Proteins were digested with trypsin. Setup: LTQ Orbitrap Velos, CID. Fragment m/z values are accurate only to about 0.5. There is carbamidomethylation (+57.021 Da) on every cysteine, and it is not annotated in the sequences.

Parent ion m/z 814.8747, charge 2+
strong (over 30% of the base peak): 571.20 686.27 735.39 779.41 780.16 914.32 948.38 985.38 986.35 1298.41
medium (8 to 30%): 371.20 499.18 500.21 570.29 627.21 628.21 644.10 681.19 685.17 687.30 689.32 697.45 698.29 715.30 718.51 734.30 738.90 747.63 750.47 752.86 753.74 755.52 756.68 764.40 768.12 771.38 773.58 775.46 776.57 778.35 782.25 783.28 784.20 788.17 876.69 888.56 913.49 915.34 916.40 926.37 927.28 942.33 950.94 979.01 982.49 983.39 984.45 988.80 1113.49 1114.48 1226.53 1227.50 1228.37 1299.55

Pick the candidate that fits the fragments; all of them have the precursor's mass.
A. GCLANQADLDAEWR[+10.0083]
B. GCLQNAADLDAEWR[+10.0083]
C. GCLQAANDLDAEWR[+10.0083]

Answer A: GCLANQADLDAEWR[+10.0083]. The matched b and y ions number 11 for A, 9 for B and 7 for C.

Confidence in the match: secure
Fragment annotation: y2 371.20; b5-NH3 499.18; y3 500.21; y4 571.20; b6-NH3 627.21; b6 644.10; y5 686.27; y5 13C 687.30; b7 715.30; y7 914.32; y7 13C 915.34; b9-NH3 926.37; y8 985.38; y8 13C 986.35; y9 1113.49; y9 13C 1114.48; y10 1227.50; y10 13C 1228.37; y11 1298.41; y11 13C 1299.55